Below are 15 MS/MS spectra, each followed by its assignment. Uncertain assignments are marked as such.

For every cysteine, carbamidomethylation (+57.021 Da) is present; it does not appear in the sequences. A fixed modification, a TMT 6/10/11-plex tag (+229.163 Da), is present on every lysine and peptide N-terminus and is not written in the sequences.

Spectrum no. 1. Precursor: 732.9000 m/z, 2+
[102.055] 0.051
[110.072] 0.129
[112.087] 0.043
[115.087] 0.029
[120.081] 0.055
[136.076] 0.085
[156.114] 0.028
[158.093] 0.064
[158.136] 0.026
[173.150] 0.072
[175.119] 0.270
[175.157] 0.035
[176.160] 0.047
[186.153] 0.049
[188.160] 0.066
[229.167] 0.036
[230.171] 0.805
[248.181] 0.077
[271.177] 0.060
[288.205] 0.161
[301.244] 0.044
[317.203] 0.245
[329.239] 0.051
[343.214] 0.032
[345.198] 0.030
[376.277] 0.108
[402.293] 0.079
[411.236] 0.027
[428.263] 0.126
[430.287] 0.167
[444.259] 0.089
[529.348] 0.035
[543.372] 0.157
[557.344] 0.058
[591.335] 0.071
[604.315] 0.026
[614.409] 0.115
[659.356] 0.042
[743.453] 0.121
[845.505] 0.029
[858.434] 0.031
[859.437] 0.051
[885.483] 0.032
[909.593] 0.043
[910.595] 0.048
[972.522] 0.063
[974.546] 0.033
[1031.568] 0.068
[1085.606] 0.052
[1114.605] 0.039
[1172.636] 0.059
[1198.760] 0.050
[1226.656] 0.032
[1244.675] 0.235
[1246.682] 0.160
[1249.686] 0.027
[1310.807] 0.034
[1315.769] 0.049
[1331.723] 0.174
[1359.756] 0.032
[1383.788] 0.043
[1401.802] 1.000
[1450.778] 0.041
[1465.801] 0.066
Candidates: {"SILAETEGM[Oxidation]LR": 0.99}
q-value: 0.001
Identified fragments: 175.119: y1 | 288.205: y2 | 317.203: b1 | 430.287: b2 | 543.372: b3 | 614.409: b4 | 743.453: b5 | 158.093: y1-NH3 | 271.177: y2-NH3 | 428.263: y4-CH4SO | 858.434: y8-CH4SO | 402.293: a2 | 102.055: Imm-E | 112.087: Imm-R-NH3 | 230.171: whole tag

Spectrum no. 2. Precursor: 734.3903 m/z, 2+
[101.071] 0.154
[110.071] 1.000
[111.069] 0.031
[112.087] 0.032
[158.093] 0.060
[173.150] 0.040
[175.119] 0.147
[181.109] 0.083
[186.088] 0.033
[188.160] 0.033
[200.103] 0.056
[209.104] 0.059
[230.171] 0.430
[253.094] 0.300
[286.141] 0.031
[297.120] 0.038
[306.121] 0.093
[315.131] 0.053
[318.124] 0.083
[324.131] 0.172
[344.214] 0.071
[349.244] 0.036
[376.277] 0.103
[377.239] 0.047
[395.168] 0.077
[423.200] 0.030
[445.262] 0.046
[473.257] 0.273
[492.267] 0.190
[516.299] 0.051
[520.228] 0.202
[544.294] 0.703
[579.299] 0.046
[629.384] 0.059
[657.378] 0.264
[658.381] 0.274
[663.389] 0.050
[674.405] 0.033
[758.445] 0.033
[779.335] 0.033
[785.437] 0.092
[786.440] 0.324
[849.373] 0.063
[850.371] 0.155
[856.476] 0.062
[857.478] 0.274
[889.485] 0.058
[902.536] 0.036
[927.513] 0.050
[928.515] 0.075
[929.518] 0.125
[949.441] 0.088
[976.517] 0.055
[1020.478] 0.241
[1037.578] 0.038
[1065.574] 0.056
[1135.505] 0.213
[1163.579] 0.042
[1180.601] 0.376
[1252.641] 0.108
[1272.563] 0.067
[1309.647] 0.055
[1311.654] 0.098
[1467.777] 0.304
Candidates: {"FDSPESAEK": 0.90}
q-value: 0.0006
Identified fragments: 376.277: y1 | 663.389: y4 | 889.485: y6 | 976.517: y7 | 377.239: b1 | 492.267: b2 | 579.299: b3 | 349.244: a1 | 1467.777: precursor | 230.171: whole tag

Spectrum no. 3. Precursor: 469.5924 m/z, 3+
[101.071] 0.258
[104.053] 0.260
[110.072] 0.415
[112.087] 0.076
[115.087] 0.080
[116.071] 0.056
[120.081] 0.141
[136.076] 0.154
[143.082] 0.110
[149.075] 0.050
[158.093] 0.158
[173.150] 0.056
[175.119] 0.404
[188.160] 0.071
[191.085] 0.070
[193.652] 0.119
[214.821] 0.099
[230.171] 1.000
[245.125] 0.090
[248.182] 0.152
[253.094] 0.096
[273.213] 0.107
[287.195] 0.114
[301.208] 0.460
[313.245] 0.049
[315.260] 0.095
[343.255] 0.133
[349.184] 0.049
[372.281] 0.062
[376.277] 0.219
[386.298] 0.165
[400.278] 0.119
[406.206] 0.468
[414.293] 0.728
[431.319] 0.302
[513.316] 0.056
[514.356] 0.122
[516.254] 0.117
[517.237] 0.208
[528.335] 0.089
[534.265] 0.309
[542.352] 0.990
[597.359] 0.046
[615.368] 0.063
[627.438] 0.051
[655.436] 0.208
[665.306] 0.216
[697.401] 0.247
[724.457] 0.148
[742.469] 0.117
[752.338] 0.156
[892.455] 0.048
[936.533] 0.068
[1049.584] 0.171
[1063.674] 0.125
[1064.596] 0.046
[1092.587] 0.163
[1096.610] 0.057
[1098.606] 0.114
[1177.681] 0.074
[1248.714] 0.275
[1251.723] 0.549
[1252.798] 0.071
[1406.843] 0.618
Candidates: {"AIQLSMQGSSR": 0.99}
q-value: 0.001
Identified fragments: 175.119: y1 | 349.184: y3 | 406.206: y4 | 534.265: y5 | 665.306: y6 | 752.338: y7 | 301.208: b1 | 414.293: b2 | 542.352: b3 | 655.436: b4 | 742.469: b5 | 158.093: y1-NH3 | 245.125: y2-NH3 | 516.254: y5-H2O | 517.237: y5-NH3 | 724.457: b5-H2O | 273.213: a1 | 386.298: a2 | 514.356: a3 | 627.438: a4 | 101.071: Imm-Q | 104.053: Imm-M | 112.087: Imm-R-NH3 | 230.171: whole tag

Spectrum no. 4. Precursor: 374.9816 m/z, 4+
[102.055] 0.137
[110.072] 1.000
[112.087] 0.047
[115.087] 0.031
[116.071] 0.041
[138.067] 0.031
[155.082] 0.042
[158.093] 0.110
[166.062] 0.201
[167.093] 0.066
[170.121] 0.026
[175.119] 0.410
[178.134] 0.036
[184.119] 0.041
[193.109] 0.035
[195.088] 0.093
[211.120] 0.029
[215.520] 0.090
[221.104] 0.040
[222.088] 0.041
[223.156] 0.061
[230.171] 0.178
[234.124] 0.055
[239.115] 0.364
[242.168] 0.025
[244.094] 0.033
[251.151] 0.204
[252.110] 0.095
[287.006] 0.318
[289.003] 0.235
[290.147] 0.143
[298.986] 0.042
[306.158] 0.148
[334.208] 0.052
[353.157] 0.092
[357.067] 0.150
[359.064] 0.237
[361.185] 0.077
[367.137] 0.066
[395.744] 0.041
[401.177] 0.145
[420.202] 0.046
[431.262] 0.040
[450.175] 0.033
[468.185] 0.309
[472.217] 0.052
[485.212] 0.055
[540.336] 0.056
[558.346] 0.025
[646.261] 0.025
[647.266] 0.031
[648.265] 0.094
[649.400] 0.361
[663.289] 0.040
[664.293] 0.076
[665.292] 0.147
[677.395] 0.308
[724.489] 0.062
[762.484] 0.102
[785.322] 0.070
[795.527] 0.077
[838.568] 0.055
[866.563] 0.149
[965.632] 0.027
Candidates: {"HKAAVAQASR": 0.95}
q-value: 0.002
Identified fragments: 175.119: y1 | 184.119: b1++ | 724.489: b2 | 242.168: b2+++ | 795.527: b3 | 866.563: b4 | 965.632: b5 | 158.093: y1-NH3 | 838.568: a4 | 110.072: Imm-H | 112.087: Imm-R-NH3 | 230.171: whole tag

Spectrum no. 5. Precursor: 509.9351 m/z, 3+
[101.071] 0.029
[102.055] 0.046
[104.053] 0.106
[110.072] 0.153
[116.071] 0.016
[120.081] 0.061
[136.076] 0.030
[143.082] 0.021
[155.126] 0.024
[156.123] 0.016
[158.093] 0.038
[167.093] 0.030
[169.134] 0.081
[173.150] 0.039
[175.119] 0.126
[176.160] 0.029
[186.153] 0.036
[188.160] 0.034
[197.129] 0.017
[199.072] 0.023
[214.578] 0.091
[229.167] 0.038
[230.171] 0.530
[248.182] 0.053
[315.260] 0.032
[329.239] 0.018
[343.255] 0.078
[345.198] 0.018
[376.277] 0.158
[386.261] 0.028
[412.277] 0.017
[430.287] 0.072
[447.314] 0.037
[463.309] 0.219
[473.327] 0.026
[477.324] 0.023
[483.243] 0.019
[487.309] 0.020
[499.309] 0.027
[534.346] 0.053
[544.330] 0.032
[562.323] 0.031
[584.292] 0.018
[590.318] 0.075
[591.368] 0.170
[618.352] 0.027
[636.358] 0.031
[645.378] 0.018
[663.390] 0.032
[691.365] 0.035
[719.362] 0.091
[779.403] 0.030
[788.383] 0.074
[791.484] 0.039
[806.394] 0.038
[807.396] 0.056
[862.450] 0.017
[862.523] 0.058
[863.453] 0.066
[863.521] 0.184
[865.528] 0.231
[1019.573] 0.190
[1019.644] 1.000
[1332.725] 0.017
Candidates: {"ISCESMGASK": 0.99}
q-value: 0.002
Identified fragments: 376.277: y1 | 463.309: y2 | 534.346: y3 | 591.368: y4 | 343.255: b1 | 430.287: b2 | 590.318: b3 | 719.362: b4 | 806.394: b5 | 412.277: b2-H2O | 788.383: b5-H2O | 315.260: a1 | 562.323: a3 | 691.365: a4 | 102.055: Imm-E | 104.053: Imm-M | 230.171: whole tag

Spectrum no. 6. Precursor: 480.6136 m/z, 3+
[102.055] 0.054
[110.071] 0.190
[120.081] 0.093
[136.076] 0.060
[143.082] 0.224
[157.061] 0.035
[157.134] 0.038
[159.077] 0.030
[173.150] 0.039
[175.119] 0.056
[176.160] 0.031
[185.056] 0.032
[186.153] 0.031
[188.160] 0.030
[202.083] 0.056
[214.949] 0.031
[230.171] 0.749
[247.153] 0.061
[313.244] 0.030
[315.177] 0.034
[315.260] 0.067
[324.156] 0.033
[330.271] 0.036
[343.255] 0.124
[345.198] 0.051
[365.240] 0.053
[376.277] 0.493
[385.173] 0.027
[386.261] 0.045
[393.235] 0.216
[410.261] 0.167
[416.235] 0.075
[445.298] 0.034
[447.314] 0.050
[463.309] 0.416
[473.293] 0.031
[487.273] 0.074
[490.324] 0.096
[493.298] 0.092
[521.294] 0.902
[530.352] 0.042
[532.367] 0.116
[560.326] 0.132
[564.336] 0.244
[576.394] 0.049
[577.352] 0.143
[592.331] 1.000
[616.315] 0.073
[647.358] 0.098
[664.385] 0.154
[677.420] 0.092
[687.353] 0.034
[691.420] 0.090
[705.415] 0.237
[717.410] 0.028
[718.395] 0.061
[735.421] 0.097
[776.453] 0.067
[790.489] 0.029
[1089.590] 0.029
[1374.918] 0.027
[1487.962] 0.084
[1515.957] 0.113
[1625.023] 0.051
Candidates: {"YQAIASNSK": 0.99}
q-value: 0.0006
Identified fragments: 376.277: y1 | 463.309: y2 | 577.352: y3 | 664.385: y4 | 735.421: y5 | 393.235: b1 | 521.294: b2 | 592.331: b3 | 705.415: b4 | 776.453: b5 | 445.298: y2-H2O | 560.326: y3-NH3 | 647.358: y4-NH3 | 717.410: y5-H2O | 718.395: y5-NH3 | 365.240: a1 | 493.298: a2 | 564.336: a3 | 677.420: a4 | 159.077: internal AS | 202.083: internal SN | 136.076: Imm-Y | 230.171: whole tag

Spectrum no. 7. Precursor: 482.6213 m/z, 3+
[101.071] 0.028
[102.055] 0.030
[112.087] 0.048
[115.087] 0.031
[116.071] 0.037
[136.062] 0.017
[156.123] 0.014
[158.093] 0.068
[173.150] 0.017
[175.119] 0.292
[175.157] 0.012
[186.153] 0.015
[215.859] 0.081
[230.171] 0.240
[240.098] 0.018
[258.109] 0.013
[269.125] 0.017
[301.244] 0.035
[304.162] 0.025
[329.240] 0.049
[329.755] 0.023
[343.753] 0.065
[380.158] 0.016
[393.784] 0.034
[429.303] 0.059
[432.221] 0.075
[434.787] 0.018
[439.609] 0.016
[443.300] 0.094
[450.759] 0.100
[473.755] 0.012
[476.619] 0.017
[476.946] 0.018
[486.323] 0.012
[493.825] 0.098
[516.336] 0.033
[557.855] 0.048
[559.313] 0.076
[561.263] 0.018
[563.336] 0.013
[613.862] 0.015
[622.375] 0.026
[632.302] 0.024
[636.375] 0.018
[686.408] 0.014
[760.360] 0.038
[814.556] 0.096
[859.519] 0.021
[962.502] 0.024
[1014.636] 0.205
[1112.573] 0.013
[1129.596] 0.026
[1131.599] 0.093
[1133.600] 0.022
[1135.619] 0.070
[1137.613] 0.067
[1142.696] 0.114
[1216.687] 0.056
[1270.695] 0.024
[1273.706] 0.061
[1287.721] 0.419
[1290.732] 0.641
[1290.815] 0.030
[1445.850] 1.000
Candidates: {"VKQAEQER": 0.99}
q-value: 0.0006
Identified fragments: 175.119: y1 | 304.162: y2 | 432.221: y3 | 561.263: y4 | 632.302: y5 | 760.360: y6 | 559.313: y7++ | 329.240: b1 | 343.753: b2++ | 814.556: b3 | 443.300: b4++ | 1014.636: b5 | 1142.696: b6 | 636.375: b7++ | 158.093: y1-NH3 | 434.787: b4-NH3++ | 563.336: b6-NH3++ | 301.244: a1 | 476.619: precursor-H2O+++ | 476.946: precursor-NH3+++ | 1445.850: precursor | 686.408: internal KQAE | 101.071: Imm-Q | 102.055: Imm-E | 112.087: Imm-R-NH3 | 230.171: whole tag

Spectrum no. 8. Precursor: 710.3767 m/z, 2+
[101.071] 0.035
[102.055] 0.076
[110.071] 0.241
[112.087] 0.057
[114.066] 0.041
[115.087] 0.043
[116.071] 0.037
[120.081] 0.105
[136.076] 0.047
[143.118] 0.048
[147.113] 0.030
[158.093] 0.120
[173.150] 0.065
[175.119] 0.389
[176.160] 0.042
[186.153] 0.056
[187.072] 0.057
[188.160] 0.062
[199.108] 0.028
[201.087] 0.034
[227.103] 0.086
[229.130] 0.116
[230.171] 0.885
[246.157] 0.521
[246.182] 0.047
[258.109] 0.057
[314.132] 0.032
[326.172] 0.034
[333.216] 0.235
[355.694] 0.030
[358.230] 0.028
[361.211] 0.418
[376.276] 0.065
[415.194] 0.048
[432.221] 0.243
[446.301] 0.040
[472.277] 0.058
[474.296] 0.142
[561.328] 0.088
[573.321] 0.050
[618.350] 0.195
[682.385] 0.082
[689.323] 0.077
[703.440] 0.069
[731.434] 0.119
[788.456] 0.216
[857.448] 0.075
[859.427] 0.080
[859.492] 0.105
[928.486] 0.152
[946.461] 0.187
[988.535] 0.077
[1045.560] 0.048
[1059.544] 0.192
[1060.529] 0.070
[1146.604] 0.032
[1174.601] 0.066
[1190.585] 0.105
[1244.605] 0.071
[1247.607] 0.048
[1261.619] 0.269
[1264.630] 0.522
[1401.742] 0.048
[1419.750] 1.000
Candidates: {"MLSGIGAEGEAR": 0.99}
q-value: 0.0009
Identified fragments: 175.119: y1 | 246.157: y2 | 432.221: y4 | 689.323: y7 | 859.427: y9 | 946.461: y10 | 1059.544: y11 | 361.211: b1 | 474.296: b2 | 561.328: b3 | 618.350: b4 | 731.434: b5 | 788.456: b6 | 859.492: b7 | 988.535: b8 | 1045.560: b9 | 1174.601: b10 | 158.093: y1-NH3 | 229.130: y2-NH3 | 415.194: y4-NH3 | 333.216: a1 | 446.301: a2 | 703.440: a5 | 1146.604: a10 | 1419.750: precursor | 187.072: internal EG | 201.087: internal AE | 258.109: internal GAE | 102.055: Imm-E | 112.087: Imm-R-NH3 | 230.171: whole tag

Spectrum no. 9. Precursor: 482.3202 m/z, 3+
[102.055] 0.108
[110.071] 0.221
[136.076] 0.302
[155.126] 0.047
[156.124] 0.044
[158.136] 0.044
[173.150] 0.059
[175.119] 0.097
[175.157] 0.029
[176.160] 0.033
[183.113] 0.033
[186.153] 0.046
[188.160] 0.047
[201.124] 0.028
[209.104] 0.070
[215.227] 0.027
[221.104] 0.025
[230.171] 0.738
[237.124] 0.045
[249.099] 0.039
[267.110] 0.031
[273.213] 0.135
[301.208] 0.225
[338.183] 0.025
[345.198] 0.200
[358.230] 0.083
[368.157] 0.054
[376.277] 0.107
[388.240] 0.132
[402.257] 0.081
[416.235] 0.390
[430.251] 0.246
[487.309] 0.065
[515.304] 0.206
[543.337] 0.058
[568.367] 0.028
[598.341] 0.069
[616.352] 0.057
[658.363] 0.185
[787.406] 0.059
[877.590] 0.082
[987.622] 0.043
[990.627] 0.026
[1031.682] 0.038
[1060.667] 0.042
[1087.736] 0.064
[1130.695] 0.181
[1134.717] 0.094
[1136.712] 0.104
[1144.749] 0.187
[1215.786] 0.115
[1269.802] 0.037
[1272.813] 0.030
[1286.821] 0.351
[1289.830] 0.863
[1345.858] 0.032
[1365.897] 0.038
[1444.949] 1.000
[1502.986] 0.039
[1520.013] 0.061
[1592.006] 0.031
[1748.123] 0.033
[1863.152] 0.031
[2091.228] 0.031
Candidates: {"AGPLSGKK": 0.90}
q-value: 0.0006
Identified fragments: 376.277: y1 | 877.590: y4 | 1087.736: y6 | 1144.749: y7 | 301.208: b1 | 358.230: b2 | 568.367: b4 | 273.213: a1 | 1444.949: precursor | 230.171: whole tag

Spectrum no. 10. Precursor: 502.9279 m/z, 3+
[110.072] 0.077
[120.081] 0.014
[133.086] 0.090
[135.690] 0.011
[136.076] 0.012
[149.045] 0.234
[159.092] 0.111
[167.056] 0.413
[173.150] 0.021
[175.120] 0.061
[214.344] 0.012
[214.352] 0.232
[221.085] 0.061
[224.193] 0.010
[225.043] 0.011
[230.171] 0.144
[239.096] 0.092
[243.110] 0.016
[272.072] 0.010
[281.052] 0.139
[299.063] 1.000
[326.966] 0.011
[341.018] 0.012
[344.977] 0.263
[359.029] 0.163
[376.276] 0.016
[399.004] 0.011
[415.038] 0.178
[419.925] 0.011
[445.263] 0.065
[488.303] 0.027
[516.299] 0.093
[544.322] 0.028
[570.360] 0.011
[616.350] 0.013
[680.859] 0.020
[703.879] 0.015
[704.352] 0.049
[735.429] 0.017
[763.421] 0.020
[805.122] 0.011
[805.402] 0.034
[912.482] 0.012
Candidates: {"SGAAWTCQQLR": 0.90}
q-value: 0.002
Identified fragments: 175.120: y1 | 544.322: y4 | 704.352: y5 | 805.402: y6 | 445.263: b3 | 516.299: b4 | 488.303: a4 | 159.092: Imm-W | 230.171: whole tag

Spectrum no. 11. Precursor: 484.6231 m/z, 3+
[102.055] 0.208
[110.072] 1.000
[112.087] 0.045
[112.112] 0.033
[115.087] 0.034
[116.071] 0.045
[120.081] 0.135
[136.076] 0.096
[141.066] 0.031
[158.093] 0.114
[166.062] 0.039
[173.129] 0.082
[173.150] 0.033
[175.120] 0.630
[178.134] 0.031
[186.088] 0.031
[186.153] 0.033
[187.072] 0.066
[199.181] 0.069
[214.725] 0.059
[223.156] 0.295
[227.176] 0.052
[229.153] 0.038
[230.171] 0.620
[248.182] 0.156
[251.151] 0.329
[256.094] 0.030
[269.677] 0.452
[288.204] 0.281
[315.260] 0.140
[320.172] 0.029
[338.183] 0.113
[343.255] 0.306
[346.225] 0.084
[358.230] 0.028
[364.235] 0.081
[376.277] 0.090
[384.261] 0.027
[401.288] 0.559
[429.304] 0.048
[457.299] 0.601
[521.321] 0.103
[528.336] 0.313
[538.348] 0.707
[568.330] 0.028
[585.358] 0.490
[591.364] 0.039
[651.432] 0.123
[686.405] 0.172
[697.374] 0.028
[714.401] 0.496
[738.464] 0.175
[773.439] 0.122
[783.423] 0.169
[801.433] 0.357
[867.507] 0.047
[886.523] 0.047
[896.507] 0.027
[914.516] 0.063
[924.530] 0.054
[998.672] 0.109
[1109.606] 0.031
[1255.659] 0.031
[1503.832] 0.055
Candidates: {"INAGESIHIIR": 0.99}
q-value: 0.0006
Identified fragments: 175.120: y1 | 288.204: y2 | 401.288: y3 | 538.348: y4 | 269.677: y4++ | 651.432: y5 | 738.464: y6 | 867.507: y7 | 924.530: y8 | 1109.606: y10 | 343.255: b1 | 457.299: b2 | 528.336: b3 | 585.358: b4 | 714.401: b5 | 801.433: b6 | 914.516: b7 | 158.093: y1-NH3 | 384.261: y3-NH3 | 521.321: y4-NH3 | 568.330: b4-NH3 | 697.374: b5-NH3 | 783.423: b6-H2O | 896.507: b7-H2O | 315.260: a1 | 429.304: a2 | 686.405: a5 | 773.439: a6 | 886.523: a7 | 186.088: internal NA | 187.072: internal GE | 199.181: internal II-CO | 223.156: internal IH-CO | 227.176: internal II | 251.151: internal IH | 320.172: internal SIH-H2O | 338.183: internal SIH | 364.235: internal IHI | 102.055: Imm-E | 110.072: Imm-H | 112.087: Imm-R-NH3 | 230.171: whole tag

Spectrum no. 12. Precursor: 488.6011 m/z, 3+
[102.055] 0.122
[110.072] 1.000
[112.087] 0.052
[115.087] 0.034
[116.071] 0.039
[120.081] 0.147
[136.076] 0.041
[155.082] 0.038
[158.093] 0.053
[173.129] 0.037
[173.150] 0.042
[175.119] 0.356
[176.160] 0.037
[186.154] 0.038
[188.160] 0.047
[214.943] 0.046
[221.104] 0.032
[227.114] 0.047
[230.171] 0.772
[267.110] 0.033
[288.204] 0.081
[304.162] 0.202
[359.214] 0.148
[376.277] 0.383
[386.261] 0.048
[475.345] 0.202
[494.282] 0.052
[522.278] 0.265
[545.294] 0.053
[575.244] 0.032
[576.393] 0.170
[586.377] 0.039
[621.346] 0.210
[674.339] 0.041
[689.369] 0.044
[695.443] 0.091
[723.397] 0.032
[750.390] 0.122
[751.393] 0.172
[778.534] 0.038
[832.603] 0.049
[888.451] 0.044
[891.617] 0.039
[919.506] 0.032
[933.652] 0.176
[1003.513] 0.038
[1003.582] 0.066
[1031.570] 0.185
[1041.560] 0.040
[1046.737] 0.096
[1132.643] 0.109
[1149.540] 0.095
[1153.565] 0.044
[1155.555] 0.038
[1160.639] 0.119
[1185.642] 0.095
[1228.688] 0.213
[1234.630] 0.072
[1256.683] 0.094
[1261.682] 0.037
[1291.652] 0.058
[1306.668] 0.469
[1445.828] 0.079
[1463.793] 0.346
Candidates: {"WEEKEER": 0.90}
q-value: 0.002
Identified fragments: 175.119: y1 | 304.162: y2 | 919.506: y5 | 545.294: b2 | 674.339: b3 | 1160.639: b5 | 158.093: y1-NH3 | 1132.643: a5 | 1463.793: precursor | 102.055: Imm-E | 112.087: Imm-R-NH3 | 230.171: whole tag

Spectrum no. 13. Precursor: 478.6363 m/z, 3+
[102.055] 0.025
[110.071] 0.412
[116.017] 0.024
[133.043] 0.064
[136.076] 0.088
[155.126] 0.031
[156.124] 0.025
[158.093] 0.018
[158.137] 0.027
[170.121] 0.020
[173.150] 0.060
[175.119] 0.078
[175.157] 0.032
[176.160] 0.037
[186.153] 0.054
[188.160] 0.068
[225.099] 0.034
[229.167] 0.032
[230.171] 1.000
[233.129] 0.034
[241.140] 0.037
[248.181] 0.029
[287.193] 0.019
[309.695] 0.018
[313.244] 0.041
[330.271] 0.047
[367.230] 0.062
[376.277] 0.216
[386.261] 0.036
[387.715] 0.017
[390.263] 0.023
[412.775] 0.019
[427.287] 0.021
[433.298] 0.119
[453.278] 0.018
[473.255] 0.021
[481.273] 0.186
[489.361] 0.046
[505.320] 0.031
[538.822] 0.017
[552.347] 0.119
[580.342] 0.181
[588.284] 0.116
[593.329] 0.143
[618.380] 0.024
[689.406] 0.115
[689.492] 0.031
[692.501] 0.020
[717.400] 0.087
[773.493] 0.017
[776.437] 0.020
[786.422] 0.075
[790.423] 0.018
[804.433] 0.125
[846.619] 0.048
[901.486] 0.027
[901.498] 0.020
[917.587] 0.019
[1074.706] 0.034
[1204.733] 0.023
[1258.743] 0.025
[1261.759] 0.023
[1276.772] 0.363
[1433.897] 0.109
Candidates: {"GGEDKLK": 0.90}
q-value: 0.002
Identified fragments: 376.277: y1 | 489.361: y2 | 846.619: y3 | 287.193: b1 | 473.255: b3 | 588.284: b4 | 1433.897: precursor | 102.055: Imm-E | 230.171: whole tag

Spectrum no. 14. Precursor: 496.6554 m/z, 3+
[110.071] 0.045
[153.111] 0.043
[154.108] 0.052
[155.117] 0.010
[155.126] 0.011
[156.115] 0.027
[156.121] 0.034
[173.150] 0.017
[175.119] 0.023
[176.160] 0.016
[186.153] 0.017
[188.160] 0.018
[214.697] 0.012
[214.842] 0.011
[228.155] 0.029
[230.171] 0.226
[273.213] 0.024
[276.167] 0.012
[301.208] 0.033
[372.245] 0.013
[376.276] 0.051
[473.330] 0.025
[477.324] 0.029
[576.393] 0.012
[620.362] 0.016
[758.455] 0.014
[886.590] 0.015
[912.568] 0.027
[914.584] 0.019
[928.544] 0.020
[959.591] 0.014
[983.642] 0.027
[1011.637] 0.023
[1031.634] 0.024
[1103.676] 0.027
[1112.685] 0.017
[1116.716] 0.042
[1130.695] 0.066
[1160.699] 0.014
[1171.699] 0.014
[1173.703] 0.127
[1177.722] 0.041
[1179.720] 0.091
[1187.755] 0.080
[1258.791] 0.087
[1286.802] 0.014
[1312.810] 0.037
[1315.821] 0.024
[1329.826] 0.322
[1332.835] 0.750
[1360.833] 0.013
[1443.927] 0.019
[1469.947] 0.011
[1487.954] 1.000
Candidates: {"AAGGATPKK": 0.60}
Identified fragments: 376.276: y1 | 1116.716: y7 | 1187.755: y8 | 301.208: b1 | 372.245: b2 | 1112.685: b8 | 273.213: a1 | 1487.954: precursor | 230.171: whole tag

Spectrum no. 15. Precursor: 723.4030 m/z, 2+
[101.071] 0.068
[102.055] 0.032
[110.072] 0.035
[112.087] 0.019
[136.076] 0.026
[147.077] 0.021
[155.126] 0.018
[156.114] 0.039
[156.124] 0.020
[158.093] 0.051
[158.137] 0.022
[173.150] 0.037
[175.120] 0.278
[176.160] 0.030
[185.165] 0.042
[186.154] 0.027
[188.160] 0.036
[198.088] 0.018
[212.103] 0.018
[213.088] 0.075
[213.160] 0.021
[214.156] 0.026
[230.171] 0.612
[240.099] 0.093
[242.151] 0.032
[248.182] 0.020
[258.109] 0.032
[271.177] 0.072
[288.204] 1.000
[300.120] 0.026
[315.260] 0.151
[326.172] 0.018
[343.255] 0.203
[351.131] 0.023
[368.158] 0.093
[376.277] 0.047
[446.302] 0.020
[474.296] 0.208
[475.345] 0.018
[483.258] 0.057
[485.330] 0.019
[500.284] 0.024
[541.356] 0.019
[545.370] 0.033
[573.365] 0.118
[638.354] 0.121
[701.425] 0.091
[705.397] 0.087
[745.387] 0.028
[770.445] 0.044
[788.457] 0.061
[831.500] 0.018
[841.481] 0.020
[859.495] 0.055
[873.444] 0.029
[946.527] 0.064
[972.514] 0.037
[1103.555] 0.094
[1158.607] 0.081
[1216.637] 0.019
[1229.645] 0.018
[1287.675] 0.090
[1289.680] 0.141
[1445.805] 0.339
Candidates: {"IMVQSASPDIR": 0.99}
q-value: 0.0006
Identified fragments: 175.120: y1 | 288.204: y2 | 500.284: y4 | 745.387: y7 | 873.444: y8 | 972.514: y9 | 1103.555: y10 | 343.255: b1 | 474.296: b2 | 573.365: b3 | 701.425: b4 | 788.457: b5 | 859.495: b6 | 946.527: b7 | 1158.607: b9 | 158.093: y1-NH3 | 271.177: y2-NH3 | 483.258: y4-NH3 | 770.445: b5-H2O | 841.481: b6-H2O | 315.260: a1 | 446.302: a2 | 545.370: a3 | 831.500: a6 | 1445.805: precursor | 213.088: internal PD | 300.120: internal SPD | 326.172: internal PDI | 101.071: Imm-Q | 112.087: Imm-R-NH3 | 230.171: whole tag

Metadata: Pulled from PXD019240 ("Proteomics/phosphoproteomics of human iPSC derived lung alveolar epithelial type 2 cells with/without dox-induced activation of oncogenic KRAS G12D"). In terms of species, the sample is from Homo sapiens. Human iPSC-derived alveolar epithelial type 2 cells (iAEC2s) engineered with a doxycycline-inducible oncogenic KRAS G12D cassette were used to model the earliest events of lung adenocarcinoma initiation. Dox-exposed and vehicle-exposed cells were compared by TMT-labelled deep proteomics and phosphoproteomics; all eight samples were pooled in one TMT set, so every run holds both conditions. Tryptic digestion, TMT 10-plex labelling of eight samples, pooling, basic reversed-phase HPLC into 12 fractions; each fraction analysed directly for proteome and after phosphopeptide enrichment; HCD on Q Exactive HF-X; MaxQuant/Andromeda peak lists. The peptides result from digestion with trypsin. The data come from Q Exactive HF-X. Fragment peaks have been charge-reduced to 1+ wherever their charge could be determined.